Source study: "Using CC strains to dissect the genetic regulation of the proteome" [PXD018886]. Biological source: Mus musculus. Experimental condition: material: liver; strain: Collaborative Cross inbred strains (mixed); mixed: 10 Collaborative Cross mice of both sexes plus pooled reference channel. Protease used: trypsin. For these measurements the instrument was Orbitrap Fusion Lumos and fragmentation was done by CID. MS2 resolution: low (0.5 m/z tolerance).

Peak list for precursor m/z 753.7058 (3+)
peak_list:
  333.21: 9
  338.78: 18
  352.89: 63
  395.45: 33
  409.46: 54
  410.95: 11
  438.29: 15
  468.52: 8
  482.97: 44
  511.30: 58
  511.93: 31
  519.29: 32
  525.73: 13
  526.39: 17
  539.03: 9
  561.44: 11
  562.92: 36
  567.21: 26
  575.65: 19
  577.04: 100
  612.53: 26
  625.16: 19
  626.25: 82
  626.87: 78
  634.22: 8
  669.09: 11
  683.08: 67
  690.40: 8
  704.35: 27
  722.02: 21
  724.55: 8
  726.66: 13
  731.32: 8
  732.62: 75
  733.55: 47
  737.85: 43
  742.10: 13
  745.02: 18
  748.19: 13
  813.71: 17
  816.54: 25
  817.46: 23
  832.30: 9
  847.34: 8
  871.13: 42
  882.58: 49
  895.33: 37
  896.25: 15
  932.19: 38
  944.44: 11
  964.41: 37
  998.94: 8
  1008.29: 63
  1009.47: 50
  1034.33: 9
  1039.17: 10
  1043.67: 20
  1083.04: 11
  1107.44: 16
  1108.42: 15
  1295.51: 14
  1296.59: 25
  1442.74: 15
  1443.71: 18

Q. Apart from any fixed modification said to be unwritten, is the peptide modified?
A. Yes. Modification(s): a TMT 6/10/11-plex tag on the N-terminus and oxidation on M11.

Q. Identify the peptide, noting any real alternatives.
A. [+229.1629]-AHEHIFGMVLM[+15.9949]NDWSAR
Conf.: 0.99

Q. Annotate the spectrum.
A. y3 333.21; y4 519.29; y5 634.22; y6 748.19; y7 895.33; y8 1008.29; y9 1107.44; y11 1295.51; y12 1442.74; y12 2+ 722.02; y14 2+ 847.34; b2 438.29; b3 567.21; b4 704.35; b4 2+ 352.89; b5 2+ 409.46; b6 964.41; b6 2+ 482.97; b7 2+ 511.30; b8 2+ 577.04; b9 2+ 626.25; b10 2+ 683.08; b12 2+ 813.71; b13 2+ 871.13; y6-NH3 731.32; b15-NH3 2+ or b15-H2O 2+ 998.94; y7 isotope 896.25; y8 isotope 1009.47

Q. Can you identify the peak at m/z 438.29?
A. m/z 438.29 represents b2, namely the first 2 residues (AH), charge 1+.

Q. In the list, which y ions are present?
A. y3, y4, y5, y6, y7, y8, y9, y11, y12 and y14.